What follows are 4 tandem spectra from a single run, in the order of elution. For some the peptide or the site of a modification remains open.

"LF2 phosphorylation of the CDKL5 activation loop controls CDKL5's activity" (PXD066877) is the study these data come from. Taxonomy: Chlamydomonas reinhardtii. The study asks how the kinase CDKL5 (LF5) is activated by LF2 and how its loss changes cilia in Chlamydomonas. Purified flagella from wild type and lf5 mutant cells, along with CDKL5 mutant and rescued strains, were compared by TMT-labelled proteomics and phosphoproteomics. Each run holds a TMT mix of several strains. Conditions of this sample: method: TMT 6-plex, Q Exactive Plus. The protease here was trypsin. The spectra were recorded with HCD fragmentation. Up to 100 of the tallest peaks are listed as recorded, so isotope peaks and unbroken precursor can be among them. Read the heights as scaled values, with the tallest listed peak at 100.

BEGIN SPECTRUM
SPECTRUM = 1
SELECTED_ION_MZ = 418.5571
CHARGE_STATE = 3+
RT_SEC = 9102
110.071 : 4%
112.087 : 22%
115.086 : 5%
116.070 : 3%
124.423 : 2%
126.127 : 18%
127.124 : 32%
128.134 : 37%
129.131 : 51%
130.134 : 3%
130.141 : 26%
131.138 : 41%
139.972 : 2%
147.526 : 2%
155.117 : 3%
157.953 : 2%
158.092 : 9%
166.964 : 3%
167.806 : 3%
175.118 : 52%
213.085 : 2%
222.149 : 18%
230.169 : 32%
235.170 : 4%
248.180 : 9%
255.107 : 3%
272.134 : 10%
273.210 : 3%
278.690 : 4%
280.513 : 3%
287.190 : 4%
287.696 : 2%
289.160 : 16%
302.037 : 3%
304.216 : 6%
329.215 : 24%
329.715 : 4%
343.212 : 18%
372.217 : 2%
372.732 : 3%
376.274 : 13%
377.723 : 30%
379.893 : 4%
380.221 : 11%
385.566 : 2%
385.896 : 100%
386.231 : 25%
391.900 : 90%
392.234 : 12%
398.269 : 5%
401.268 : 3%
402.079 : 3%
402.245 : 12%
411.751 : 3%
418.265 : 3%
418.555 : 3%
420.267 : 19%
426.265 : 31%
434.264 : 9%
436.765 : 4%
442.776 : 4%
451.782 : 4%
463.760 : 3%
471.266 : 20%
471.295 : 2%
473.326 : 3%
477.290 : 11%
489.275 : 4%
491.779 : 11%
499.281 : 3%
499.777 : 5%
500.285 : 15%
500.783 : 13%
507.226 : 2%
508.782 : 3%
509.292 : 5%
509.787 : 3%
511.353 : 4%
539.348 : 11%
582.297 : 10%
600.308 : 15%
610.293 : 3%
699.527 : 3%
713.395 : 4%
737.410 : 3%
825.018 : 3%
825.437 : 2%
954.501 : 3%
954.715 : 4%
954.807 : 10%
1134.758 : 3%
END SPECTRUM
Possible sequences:
- [TMT6plex]-GRLES[Phospho]INR (very high)
Mods: a TMT 6/10/11-plex tag on the N-terminus and phosphorylation on S5; Theoretical neutral mass: 1252.6492 Da; Precursor mass error: +0.2 ppm; Matched intensity: 62%; Taxon: Chlamydomonas reinhardtii
Annotation:
- 112.087: Imm-R-17
- 126.127: reporter ion
- 127.124: reporter ion
- 128.134: reporter ion
- 129.131: reporter ion
- 130.134: reporter ion
- 130.141: reporter ion
- 131.138: reporter ion
- 158.092: y1-17
- 175.118: y1
- 222.149: b2^2+
- 230.169: whole tag
- 272.134: y2-17
- 278.690: b3^2+
- 287.190: b1
- 289.160: y2
- 343.212: b4^2+
- 377.723: b5-98^2+
- 385.896: p-98^3+
- 386.231: p-98^3+ isotope
- 402.245: y3
- 418.555: p^3+
- 426.265: b2-17
- 434.264: b6-98^2+
- 471.266: y4-98
- 539.348: b3-17
- 600.308: y5-98
- 713.395: y6-98

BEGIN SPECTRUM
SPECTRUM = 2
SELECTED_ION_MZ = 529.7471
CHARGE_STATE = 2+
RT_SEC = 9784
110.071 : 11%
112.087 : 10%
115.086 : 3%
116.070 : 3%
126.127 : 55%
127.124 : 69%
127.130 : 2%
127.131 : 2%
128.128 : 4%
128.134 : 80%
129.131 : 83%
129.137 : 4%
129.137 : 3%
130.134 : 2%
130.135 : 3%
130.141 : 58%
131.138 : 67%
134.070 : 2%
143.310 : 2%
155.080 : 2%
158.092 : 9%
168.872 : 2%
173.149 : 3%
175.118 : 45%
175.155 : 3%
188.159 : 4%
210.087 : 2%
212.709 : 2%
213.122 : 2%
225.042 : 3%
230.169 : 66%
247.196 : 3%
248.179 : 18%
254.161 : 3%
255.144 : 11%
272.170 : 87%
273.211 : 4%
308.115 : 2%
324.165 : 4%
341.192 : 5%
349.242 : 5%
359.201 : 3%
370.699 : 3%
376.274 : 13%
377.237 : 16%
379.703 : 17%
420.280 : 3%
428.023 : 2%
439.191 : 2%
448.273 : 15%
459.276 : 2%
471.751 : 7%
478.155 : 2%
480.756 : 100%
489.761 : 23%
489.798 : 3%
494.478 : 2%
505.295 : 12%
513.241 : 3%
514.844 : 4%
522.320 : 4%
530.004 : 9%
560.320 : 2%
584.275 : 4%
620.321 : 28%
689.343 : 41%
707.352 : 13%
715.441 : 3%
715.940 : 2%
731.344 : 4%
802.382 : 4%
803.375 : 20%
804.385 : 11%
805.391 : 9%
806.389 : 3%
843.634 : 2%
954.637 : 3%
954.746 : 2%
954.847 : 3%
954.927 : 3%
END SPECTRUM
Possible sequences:
- [TMT6plex]-FAGDS[Phospho]PR (high)
Mods: a TMT 6/10/11-plex tag on the N-terminus and phosphorylation on S5; Theoretical neutral mass: 1057.4797 Da; Precursor mass error: -0.0 ppm; Matched intensity: 78%; Taxon: Chlamydomonas reinhardtii
Annotation:
- 112.087: Imm-R-17
- 126.127: reporter ion
- 127.124: reporter ion
- 127.130: reporter ion
- 127.131: reporter ion
- 128.128: reporter ion
- 128.134: reporter ion
- 129.131: reporter ion
- 129.137: reporter ion
- 129.137: reporter ion
- 130.134: reporter ion
- 130.135: reporter ion
- 130.141: reporter ion
- 131.138: reporter ion
- 158.092: y1-17
- 175.118: y1
- 230.169: whole tag
- 254.161: y2-18
- 255.144: y2-17
- 272.170: y2
- 341.192: y3-98
- 349.242: a1
- 377.237: b1
- 420.280: a2
- 448.273: b2
- 480.756: p-98^2+
- 505.295: b3
- 513.241: y5-98
- 584.275: y6-98
- 620.321: b4
- 689.343: b5-98

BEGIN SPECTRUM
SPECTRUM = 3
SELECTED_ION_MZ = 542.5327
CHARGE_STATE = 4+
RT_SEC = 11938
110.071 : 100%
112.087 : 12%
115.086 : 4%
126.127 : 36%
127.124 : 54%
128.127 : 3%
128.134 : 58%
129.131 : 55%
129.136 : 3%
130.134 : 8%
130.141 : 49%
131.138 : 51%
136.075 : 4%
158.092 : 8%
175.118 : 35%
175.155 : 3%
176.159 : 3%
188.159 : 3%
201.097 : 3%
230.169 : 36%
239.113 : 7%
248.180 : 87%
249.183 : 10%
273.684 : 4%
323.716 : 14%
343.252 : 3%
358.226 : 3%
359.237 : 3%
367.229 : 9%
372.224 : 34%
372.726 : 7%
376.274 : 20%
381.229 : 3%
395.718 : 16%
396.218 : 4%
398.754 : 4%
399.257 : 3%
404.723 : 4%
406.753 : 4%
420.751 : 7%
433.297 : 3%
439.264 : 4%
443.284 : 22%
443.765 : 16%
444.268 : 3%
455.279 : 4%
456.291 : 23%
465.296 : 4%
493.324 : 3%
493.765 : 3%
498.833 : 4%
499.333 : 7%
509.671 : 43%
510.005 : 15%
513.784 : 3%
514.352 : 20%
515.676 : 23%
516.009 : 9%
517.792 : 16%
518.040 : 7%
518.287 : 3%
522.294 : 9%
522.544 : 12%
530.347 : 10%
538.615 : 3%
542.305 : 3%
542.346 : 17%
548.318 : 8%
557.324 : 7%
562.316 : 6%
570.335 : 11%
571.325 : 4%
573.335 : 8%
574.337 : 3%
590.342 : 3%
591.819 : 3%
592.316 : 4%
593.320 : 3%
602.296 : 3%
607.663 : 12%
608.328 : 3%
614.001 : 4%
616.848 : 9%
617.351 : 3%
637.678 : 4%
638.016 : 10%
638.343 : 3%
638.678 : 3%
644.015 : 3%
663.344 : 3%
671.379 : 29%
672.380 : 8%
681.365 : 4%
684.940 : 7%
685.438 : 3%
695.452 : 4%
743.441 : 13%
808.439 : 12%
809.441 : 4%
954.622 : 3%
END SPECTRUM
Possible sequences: no peptide assigned

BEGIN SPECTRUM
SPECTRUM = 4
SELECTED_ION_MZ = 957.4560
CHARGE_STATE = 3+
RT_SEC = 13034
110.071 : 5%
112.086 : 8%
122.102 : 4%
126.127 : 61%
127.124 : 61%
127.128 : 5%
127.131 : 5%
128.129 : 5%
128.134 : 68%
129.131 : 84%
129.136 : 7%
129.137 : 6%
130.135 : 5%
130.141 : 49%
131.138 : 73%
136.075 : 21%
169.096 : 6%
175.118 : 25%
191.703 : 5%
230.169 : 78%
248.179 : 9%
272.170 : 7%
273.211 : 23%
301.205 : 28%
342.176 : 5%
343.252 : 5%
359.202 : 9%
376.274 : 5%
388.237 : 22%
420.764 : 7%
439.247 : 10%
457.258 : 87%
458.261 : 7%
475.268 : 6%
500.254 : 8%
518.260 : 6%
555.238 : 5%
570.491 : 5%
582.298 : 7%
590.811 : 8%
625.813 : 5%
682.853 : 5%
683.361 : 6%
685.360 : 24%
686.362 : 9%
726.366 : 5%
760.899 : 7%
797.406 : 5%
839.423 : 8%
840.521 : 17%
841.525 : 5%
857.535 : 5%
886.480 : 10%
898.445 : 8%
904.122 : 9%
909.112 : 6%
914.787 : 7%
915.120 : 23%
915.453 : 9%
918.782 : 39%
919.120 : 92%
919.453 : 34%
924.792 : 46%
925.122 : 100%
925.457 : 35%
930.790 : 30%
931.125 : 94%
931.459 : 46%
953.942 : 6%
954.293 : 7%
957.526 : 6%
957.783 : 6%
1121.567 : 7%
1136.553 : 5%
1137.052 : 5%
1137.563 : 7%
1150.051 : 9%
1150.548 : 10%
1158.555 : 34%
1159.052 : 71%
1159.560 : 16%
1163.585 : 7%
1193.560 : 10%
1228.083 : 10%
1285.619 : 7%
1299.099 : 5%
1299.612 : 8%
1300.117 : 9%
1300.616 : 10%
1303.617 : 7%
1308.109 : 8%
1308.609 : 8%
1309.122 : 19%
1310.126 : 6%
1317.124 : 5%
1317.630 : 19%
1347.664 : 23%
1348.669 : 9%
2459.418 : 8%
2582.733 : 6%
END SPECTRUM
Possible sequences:
- [TMT6plex]-ASS[Phospho]PFGGYGSGAASPSPGQGRPQTPSR (high)
Mods: a TMT 6/10/11-plex tag on the N-terminus and phosphorylation on S3; Theoretical neutral mass: 2869.3347 Da; Precursor mass error: +4.0 ppm; Matched intensity: 62%; Taxon: Chlamydomonas reinhardtii
Annotation:
- 112.086: Imm-R-17
- 126.127: reporter ion
- 127.124: reporter ion
- 127.128: reporter ion
- 127.131: reporter ion
- 128.129: reporter ion
- 128.134: reporter ion
- 129.131: reporter ion
- 129.136: reporter ion
- 129.137: reporter ion
- 130.135: reporter ion
- 130.141: reporter ion
- 131.138: reporter ion
- 136.075: Imm-Y
- 175.118: y1
- 230.169: whole tag
- 273.211: a1
- 301.205: b1
- 342.176: y3-17
- 359.202: y3
- 388.237: b2
- 457.258: b3-98
- 458.261: b3-98 isotope
- 555.238: b3
- 582.298: y11-17^2+
- 590.811: y11^2+
- 625.813: y12-17^2+
- 682.853: y13^2+
- 683.361: y13^2+ isotope
- 685.360: y6
- 686.362: y6 isotope
- 726.366: y14^2+
- 797.406: y16^2+
- 924.792: p-98^3+
- 925.122: p-98^3+ isotope
- 925.457: p-98^3+ 2nd isotope
- 1150.051: y24-17^2+
- 1150.548: y24-17^2+ isotope
- 1158.555: y24^2+
- 1159.052: y24^2+ isotope
- 1159.560: y24^2+ 2nd isotope
- 1163.585: y11-17
- 1347.664: y13-17
- 1348.669: y13-17 isotope